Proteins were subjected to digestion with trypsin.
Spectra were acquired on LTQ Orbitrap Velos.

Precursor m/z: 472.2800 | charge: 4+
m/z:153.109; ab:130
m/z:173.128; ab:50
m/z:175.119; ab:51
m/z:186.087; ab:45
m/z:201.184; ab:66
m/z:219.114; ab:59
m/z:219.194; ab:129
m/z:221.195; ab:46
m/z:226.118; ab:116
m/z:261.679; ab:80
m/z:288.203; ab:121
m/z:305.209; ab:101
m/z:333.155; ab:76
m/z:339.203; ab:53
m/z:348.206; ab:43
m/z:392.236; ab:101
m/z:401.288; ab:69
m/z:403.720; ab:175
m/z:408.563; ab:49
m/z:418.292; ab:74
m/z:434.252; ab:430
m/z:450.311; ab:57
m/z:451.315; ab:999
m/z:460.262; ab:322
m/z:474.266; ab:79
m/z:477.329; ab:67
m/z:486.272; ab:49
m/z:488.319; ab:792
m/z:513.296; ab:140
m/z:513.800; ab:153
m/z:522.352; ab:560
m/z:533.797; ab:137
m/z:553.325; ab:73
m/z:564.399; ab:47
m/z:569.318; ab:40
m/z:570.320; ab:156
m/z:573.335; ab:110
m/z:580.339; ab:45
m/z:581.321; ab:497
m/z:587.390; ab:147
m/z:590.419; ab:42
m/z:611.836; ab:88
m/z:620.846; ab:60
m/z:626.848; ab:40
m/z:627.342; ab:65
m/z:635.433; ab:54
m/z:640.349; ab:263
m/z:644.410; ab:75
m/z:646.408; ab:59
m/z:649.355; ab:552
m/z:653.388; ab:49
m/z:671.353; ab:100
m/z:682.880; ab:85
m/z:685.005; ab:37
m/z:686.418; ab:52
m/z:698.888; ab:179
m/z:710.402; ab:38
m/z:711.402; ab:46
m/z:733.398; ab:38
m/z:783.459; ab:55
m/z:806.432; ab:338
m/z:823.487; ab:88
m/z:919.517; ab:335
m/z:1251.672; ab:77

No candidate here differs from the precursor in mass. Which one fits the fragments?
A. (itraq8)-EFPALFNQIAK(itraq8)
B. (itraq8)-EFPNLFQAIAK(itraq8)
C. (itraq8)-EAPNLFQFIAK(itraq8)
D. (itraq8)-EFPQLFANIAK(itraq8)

D
b and y ions with a match: 8 for A, 8 for B, 6 for C and 10 for D.

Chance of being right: 99%
Fragment annotation: y1 451.32 | y2 522.35 | y2++ 261.68 | y3 635.43 | y9++ 653.39 | b1 434.25 | b2 581.32 | b4 806.43 | b5 919.52 | b8 1251.67 | a2 553.33 | internal FAN 333.16 | internal PQL 339.20 | intact tag 305.21